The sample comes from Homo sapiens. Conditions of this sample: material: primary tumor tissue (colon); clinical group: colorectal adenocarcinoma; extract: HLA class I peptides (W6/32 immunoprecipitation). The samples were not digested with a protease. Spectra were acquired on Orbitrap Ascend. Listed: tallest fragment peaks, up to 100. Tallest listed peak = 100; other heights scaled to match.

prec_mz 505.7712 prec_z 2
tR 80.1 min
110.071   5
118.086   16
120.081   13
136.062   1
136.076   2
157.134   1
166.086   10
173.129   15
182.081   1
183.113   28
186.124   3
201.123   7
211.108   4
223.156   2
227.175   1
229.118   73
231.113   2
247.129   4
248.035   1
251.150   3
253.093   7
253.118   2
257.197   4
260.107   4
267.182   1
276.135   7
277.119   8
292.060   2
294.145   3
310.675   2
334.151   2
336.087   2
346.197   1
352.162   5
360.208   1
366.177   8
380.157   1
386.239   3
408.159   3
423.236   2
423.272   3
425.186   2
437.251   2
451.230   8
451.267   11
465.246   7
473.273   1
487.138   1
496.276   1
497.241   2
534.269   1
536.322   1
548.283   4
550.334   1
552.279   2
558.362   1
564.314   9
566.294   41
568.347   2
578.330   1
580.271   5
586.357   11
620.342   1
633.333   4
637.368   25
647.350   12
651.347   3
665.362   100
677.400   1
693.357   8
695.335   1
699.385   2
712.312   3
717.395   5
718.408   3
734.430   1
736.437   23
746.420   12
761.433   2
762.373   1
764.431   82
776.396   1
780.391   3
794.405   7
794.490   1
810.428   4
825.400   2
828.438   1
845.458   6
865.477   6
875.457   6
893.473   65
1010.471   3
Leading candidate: GKVTSIMQF - probable
PTMs: none
Share of listed intensity explained: 11%
Protein match: ATP-dependent RNA helicase DHX8 (DHX8, Q14562)
Protein positions: 270-278
Precursor neutral mass: 1009.528 Da
Order not shown by the fragments: G1-K2, V3-T4
Marked peaks:
  120.081 immonium F
  166.086 y1
  186.124 b2
  257.197 a3
  267.182 b3-H2O
  276.135 y2-H2O
  277.119 y2-NH3
  294.145 y2
  386.239 b4
  408.159 y3-NH3
  423.236 b8++
  425.186 y3
  473.273 b5
  558.362 a6
  568.347 b6-H2O
  586.357 b6
  699.385 b7-H2O
  717.395 b7
  828.438 b8-NH3
  845.458 b8